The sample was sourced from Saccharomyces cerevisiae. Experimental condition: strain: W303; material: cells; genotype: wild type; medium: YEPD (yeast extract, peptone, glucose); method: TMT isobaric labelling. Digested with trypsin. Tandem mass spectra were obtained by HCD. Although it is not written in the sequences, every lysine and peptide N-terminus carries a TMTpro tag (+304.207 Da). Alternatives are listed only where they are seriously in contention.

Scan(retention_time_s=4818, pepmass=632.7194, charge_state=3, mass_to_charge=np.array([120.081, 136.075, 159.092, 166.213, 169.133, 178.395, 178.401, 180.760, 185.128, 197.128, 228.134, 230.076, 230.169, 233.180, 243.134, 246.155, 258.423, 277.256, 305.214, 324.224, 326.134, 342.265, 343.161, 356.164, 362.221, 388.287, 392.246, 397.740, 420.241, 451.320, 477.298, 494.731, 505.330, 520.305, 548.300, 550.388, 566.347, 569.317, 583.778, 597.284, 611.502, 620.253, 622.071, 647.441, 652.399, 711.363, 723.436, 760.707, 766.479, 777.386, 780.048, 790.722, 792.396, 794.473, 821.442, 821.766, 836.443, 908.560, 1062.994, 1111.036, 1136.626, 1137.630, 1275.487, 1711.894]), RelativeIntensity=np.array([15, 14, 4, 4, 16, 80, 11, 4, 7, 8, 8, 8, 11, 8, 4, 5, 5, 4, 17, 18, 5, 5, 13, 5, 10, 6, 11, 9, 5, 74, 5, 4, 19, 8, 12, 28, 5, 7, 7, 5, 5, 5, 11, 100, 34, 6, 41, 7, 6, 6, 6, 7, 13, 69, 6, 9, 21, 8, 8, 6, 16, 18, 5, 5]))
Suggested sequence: SLFAALNDLPVK
Estimated confidence: 99%
Close rivals: none close
Modifications: only the fixed ones; Precursor error: -0.7 ppm; Explained intensity: 58%; Bond coverage: 9 of 11; Species: Saccharomyces cerevisiae; Order not shown by the fragments: L6-D8
Peaks accounted for: 120.081 (F immonium); 169.133 (internal-PV-CO); 185.128 (internal-AL); 197.128 (internal-PV); 228.134 (internal-LN); 230.076 (internal-ND); 305.214 (cleaved tag); 324.224 (y3++); 343.161 (internal-LND); 392.246 (b1); 451.320 (y1); 505.330 (b2); 550.388 (y2); 647.441 (y3); 652.399 (b3); 723.436 (b4); 766.479 (a5); 794.473 (b5); 1136.626 (b8); 1137.630 (b8 isotope)